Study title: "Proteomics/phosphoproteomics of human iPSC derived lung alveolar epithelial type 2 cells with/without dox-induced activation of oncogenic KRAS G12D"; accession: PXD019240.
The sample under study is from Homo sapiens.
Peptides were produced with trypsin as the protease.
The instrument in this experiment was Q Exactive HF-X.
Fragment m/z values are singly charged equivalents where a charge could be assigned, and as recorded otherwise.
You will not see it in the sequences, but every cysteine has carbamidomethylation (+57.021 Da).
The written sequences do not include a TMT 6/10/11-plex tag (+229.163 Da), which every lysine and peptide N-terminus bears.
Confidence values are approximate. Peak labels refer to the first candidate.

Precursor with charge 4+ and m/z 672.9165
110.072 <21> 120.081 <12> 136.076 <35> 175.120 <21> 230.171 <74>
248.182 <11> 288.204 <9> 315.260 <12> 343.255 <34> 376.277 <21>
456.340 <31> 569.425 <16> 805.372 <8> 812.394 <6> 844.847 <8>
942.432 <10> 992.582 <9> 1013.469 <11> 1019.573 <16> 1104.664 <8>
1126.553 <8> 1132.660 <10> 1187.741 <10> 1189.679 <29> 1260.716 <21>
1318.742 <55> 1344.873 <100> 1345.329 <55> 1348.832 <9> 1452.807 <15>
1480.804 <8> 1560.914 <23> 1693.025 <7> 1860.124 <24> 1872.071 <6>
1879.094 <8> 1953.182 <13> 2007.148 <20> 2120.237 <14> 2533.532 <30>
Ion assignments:
175.120  y1+
1693.025  y11+
1879.094  y13+
2007.148  y15+
2120.237  y16+
343.255  b1+
456.340  b2+
569.425  b3+
315.260  a1+
230.171  whole tag
Call: LLLLGAGESGKSTIVKQMR, 0.90
Modified residues: only the fixed ones
Monoisotopic mass: 2687.6340 Da
Precursor error: +1.1 ppm
Matched intensity: 28%
Bond coverage: 7 of 18
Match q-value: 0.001
Neutral mass: 2687.637 Da
Order not fixed by the main ion series: G5-A6, G7-E8, S9-M18